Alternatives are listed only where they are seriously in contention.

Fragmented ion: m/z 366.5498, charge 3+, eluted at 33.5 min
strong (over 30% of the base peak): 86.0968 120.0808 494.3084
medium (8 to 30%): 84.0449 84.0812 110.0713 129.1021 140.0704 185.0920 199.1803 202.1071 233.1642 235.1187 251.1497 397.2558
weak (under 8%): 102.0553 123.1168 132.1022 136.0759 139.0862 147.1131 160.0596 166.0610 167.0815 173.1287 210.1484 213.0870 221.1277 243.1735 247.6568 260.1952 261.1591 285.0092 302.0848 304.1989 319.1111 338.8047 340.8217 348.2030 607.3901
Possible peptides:
1. ETFLLPHLK [firm]
PTMs: none | Precursor error: -0.5 ppm | Intensity explained: 74% | Backbone bonds with an ion: 5 of 8 | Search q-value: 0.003 | From protein: Nucleolar protein 11 (NOL11, Q9H8H0)
Assignments: 84.0449 = imm E-H2O, 84.0812 = imm K-NH3, 86.0968 = imm L/I, 102.0553 = a1, 110.0713 = imm H, 120.0808 = imm F, 129.1021 = y1-H2O, 147.1131 = y1, 213.0870 = b2-H2O, 233.1642 = internal-FL-CO, 235.1187 = internal-PH, 243.1735 = y2-NH3, 247.6568 = y4^2+, 251.1497 = internal-HL, 260.1952 = y2, 261.1591 = internal-FL, 304.1989 = y5^2+, 348.2030 = internal-LPH, 397.2558 = y3, 494.3084 = y4, 607.3901 = y5

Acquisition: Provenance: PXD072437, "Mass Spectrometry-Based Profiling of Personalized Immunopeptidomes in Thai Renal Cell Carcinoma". Sample: Homo sapiens. Conditions of this sample: material: kidney tumour tissue; clinical group: renal cell carcinoma; extract: HLA class I immunopeptides (W6/32 immunoprecipitation); fraction: 5. The peptides went into the measurement without being digested by a protease. Measurements were performed with Q Exactive HF as the instrument.